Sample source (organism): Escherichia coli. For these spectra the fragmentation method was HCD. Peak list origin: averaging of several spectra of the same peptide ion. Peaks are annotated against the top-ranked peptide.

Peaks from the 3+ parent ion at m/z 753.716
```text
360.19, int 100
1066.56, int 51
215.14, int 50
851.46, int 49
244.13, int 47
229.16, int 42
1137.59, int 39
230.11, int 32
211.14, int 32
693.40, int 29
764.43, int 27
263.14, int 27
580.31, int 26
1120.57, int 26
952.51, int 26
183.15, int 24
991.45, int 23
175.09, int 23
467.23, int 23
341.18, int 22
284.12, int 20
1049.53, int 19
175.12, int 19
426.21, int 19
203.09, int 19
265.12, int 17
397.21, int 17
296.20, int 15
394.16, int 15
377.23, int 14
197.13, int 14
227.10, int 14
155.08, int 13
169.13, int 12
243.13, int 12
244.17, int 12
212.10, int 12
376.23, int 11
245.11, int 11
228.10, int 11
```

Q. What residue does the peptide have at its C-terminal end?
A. That is arginine (R).

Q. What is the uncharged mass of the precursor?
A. Applying (m/z − 1.00728) × 3 yields 2258.126 Da.

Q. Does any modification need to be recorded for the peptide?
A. Nope.

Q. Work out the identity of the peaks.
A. 175.12 y1+ +R | 467.23 y3+ +YE | 580.31 y4+ +L | 693.40 y5+ +L | 764.43 y6+ +A | 851.46 y7+ +S | 952.51 y8+ +T | 1066.56 y9+ +N | 1137.59 y10+ +A | 203.09 b2+ +MA | 1049.53 y9-NH3+ | 1120.57 y10-NH3+ | 991.45 b10-H2O+ | 175.09 a2+

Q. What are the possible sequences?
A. MAGETSFLATLANTSALLYER
Assignment confidence: 0.99